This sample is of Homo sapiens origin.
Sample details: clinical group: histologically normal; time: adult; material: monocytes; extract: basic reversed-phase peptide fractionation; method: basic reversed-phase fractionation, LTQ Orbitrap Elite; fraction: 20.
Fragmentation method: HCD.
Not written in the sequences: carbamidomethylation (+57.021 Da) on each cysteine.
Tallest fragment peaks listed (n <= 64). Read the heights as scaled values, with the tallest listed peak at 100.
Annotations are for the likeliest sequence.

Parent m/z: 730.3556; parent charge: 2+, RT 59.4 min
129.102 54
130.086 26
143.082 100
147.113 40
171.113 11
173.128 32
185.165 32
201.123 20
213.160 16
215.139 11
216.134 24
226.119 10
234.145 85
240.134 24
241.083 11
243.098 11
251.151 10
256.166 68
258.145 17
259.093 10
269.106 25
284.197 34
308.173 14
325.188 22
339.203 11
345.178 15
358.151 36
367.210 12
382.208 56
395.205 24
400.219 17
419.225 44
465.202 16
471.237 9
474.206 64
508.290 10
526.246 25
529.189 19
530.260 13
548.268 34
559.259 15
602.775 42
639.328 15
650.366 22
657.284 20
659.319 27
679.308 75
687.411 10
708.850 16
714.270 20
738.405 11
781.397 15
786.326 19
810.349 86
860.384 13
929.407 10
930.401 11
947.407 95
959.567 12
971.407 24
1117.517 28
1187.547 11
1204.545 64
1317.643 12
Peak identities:
- y1+, 147.113
- y2+, 234.145
- y4+, 419.225
- y5+, 548.268
- y6+, 679.308
- y7+, 810.349
- y8+, 947.407
- y8++, 474.206
- y10+, 1117.517
- y10++, 559.259
- y11+, 1204.545
- y11++, 602.775
- y12++, 659.319
- b1+, 143.082
- b2+, 256.166
- b4+, 400.219
- b6+, 650.366
- b7+, 781.397
- y1-H2O+, 129.102
- y1-NH3+, 130.086
- y2-H2O+, 216.134
- y3-NH3+, 345.178
- y5-H2O+, 530.260
- y8-H2O++, 465.202
- b3-H2O+, 325.188
- b4-H2O+, 382.208
- int. GL, 171.113
- int. LS-CO, 173.128
- int. LS, 201.123
- int. LSG-H2O, 240.134
- int. LH, 251.151
- int. LSG, 258.145
- int. HM, 269.106
- int. GLH, 308.173
- int. SGLH, 395.205
- int. HMME, 529.189
Assignment: (carb)-VLSGLHMMEGQSK, secure
Mods: carbamylation on the N-terminus; Elemental formula: C60H102N18O20S2; Monoisotopic mass: 1458.6959 Da; Matched intensity: 75%; Backbone bonds with an ion: 11 of 12; Organism: Homo sapiens